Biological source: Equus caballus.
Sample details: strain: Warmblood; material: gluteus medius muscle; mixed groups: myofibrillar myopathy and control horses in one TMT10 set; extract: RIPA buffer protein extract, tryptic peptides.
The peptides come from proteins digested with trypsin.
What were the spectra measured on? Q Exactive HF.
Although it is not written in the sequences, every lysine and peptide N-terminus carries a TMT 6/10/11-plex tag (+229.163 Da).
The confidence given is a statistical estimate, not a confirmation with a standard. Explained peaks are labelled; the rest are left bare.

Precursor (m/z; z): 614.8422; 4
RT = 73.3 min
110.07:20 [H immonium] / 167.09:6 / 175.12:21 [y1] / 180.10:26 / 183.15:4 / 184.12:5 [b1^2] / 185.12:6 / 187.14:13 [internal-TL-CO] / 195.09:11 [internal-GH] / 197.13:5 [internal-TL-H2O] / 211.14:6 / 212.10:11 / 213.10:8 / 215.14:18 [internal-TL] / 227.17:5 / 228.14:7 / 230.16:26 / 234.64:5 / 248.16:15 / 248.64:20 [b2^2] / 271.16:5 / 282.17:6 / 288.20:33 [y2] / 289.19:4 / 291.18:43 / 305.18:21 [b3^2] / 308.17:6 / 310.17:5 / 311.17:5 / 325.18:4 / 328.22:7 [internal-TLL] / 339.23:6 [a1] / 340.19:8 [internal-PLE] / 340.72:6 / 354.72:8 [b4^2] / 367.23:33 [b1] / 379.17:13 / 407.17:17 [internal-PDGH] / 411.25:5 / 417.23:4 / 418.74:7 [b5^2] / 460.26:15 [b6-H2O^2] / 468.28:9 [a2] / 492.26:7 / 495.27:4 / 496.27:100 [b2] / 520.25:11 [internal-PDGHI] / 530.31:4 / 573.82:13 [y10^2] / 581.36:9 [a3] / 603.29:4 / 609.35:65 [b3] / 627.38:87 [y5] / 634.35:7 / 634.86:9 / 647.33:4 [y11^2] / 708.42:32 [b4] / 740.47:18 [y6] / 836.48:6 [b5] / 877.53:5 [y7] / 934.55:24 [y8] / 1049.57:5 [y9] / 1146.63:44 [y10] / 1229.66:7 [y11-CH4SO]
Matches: {"HEIVQTLLM[Oxidation]PDGHIPLEIR": "99%"}
Modifications: oxidation on M9
Intensity explained: 73%
Bonds covered: 14 of 18
Protein: Methanethiol oxidase (SELENBP1, F7CI32)
Location: 351-369
Taxon: Equus caballus
Precursor neutral mass: 2455.340 Da
Residues the ladder does not order: T6-L8, P15-E17